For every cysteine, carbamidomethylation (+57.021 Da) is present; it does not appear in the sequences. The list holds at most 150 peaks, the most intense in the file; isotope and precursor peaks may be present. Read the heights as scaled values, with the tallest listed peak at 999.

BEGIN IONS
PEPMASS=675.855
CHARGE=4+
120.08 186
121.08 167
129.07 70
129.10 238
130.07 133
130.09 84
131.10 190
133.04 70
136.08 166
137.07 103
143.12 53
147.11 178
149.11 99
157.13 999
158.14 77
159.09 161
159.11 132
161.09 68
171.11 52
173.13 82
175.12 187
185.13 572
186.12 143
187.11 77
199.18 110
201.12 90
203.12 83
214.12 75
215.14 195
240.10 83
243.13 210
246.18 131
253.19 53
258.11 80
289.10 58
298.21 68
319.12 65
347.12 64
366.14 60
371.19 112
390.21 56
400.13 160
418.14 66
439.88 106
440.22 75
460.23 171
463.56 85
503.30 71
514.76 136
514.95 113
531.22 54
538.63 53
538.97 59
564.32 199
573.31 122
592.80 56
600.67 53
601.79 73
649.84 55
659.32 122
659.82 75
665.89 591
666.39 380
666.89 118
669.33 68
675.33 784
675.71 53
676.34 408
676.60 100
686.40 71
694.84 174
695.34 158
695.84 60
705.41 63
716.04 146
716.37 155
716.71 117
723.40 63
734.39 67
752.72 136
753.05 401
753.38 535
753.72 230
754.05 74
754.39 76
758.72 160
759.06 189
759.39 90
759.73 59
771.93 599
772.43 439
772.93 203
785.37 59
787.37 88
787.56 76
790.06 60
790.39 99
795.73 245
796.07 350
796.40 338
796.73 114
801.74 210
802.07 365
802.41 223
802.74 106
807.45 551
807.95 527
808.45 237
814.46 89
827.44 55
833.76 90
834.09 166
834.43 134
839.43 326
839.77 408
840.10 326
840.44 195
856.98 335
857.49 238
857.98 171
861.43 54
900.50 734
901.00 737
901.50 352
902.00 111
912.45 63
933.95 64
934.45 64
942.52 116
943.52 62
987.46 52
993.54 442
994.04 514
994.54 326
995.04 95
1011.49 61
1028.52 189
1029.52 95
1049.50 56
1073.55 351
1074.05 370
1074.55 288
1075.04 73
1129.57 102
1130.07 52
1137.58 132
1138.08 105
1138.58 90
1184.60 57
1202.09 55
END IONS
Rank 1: ALIEQCWSVAPDKRPEFWQIVK 0.99
Formula: C125H190N32O33S
Marked peaks: a2 (157.13); y15++ M+1 (901.00); y15++ (900.50); y12++ (771.93); y10++ (665.89); b2 (185.13); y13++ (807.45); y13++ M+1 (807.95); y16++ M+1 (994.04); y16++ (993.54); y12++ M+1 (772.43); y20+++ M+1 (839.77); y10++ M+1 (666.39); y17++ M+1 (1074.05); y19+++ M+1 (802.07); y15++ M+2 (901.50); y17++ (1073.55); y14++ (856.98); y20+++ M+2 (840.10); y16++ M+2 (994.54); y20+++ (839.43); y17++ M+2 (1074.55); y1-H2O (129.10); y14++ M+1 (857.49); y13++ M+2 (808.45); y19+++ M+2 (802.41); y19+++ (801.74); int. IE (243.13); y12++ M+2 (772.93); int. IE-CO (215.14); y20+++ M+3 (840.44); y18+++ M+1 (759.06); immonium F (120.08); y1 (147.11); y14++ M+2 (857.98); immonium W (159.09); int. EQC-H2O (400.13); y18+++ (758.72); y17+++ M+1 (716.37); y17+++ (716.04); int. SV-CO (159.11); y18++ (1137.58); y2 (246.18); y10++ M+2 (666.89); y17+++ M+2 (716.71); y12+++ (514.95); int. IEQ (371.19); y15++ M+3 (902.00); y19+++ M+3 (802.74); y18++ M+1 (1138.08); y16++ M+3 (995.04); y18+++ M+2 (759.39); y18++ M+2 (1138.58); y1-NH3 (130.09); int. EQ-H2O (240.10); int. EQ (258.11); a2 M+1 (158.14); int. SV (187.11); y17++ M+3 (1075.04); immonium C(cam) (133.04); b3 (298.21); int. EQC (418.14); int. CW-CO (319.12); int. CW (347.12); y11++ (723.40); y18+++ M+3 (759.73); y13+++ M+1 (538.97); int. QC (289.10); y19++ (1202.09); int. IEQC (531.22); y15+++ (600.67); int. VA-CO (143.12); y13+++ (538.63); int. VA (171.11)

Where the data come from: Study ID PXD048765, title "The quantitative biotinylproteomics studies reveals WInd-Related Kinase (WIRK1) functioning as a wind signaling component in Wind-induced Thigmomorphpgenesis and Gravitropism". The sample under study is from Arabidopsis thaliana. Experimental condition: material: aerial parts; treatment: wind 4 m/s for 5 min; genotype: MKK1-TurboID transgenic. Acquisition instrument: Orbitrap Fusion Lumos.